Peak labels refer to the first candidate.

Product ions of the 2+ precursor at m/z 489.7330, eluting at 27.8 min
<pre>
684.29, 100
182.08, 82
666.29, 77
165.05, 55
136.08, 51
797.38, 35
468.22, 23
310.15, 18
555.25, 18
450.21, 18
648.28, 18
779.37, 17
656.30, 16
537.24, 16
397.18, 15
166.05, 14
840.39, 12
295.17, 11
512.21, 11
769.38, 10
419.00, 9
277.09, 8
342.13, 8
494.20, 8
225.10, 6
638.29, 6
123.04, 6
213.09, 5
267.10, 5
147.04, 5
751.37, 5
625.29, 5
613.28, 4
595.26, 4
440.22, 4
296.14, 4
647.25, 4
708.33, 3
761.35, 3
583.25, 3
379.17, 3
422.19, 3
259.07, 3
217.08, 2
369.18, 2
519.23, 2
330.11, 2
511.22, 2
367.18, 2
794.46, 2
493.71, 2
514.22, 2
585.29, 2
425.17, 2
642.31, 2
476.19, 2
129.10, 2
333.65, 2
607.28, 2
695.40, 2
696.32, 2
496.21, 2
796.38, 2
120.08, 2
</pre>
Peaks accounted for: y(1) +Y (182.08); y(2) +L (295.17); b(3) +TAH (310.15); b(4) +S (397.18); b(5) +A (468.22); b(6) +S (555.25); b(7) +E (684.29); b(8) +L (797.38); b(4)-H2O (379.17); b(5)-H2O (450.21); b(6)-H2O (537.24); b(7)-H2O (666.29); b(7)-H2O 2+ (333.65); b(8)-H2O (779.37); a(4) (369.18); a(5) (440.22); a(7) (656.30); a(8) (769.38); int SE (217.08); int HS (225.10); int AHS (296.14); imm(Y) (136.08)
Possible identities:
#1 TAHSASELY: 99%
Modified residues: none
Molecular formula: C42H63N11O16
Mass error: +6.1 ppm
Bond coverage: 6 of 8
Measured neutral mass: 977.451 Da

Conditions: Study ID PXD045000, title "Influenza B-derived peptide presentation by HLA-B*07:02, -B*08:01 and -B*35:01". Sample source (organism): Homo sapiens. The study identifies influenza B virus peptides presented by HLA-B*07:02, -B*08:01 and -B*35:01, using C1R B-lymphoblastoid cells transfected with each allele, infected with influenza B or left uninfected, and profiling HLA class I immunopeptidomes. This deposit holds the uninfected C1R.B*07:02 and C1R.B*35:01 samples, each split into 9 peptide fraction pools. Conditions of this sample: strain: C1R.B*35:01; material: B-lymphoblastoid cells; genotype: transfected with HLA-B*35:01; treatment: uninfected; extract: HLA class I peptides immunopurified with W6/32 antibody; fraction: pool 1. Measurement was carried out with no protease digestion. Source instrument: Q Exactive.